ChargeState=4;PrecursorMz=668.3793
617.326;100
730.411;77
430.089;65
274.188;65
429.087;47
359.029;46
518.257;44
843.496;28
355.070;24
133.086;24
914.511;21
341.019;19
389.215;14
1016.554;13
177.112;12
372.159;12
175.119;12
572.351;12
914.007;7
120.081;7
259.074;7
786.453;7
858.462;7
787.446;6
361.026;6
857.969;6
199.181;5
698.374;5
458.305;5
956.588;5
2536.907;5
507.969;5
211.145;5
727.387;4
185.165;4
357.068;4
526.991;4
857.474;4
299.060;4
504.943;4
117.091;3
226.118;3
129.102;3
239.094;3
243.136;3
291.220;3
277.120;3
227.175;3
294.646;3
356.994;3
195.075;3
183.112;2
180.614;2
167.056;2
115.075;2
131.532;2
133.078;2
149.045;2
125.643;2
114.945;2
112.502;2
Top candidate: TKQPHDPLVPLSASIELILVEDVR as its M+1 isotope
Est. probability: 90%
Calculated mass: 2668.4800 Da
Cleavages seen: 8 of 23
Protein match: Nuclear pore membrane glycoprotein 210 (NUP210, Q8TEM1)
Species: Homo sapiens
Precursor neutral mass: 2669.488 Da (M+1 peak)
Residues whose order the peaks leave open: T1-V9, P10-L17
Assignments: y5 (617.326), y6 (730.411), y2 (274.188), y4 (518.257), y7 (843.496), b17^2+ isotope (914.511), y3 (389.215), b9 (1016.554), y1 (175.119), b17^2+ (914.007), int(LI-CO) (199.181), int(PL) (211.145), int(QP) (226.118), int(IE) (243.136), int(LI) (227.175)

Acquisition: Sample: Homo sapiens. Protease used: trypsin. The peptide ions were fragmented by HCD.